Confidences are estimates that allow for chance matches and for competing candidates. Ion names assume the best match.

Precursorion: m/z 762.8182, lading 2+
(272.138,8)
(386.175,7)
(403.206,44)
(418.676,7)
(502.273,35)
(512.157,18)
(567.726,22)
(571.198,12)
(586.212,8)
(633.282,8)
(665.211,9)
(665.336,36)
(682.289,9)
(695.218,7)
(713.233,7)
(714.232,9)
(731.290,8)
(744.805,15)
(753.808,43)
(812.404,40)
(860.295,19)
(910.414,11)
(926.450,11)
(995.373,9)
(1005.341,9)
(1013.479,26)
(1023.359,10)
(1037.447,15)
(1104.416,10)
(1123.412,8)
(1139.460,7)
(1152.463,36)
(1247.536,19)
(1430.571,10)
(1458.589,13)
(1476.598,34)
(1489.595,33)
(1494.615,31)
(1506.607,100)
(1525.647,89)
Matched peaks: 403.206 [y3], 502.273 [y4], 665.336 [y5], 812.404 [y6], 926.450 [y7], 1013.479 [y8], 1152.463 [y9], 633.282 [y10²⁺], 512.157 [b5], 713.233 [b7], 860.295 [b8], 1023.359 [b9], 272.138 [y2-NH3], 386.175 [y3-NH3], 567.726 [y9-H2O²⁺], 1247.536 [y10-H2O], 695.218 [b7-H2O], 1005.341 [b9-H2O], 1104.416 [b10-H2O], 995.373 [a9], 753.808 [prec-H2O²⁺]
Top candidate: SGDLDSNFYVNNR and an aluminium ion in place of three protons (+23.958 Da), position not fixed by the fragments [0.90]
Protein match: TonB dependent receptor (CCNA_03615, A0A0H3CDK2) | Protein positions: 361-373 | Organism: Caulobacter vibrioides

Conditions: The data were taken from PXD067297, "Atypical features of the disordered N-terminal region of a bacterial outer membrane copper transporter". organism=Caulobacter vibrioides NA1000. Protein digestion was performed with trypsin. Acquisition was done on timsTOF Pro.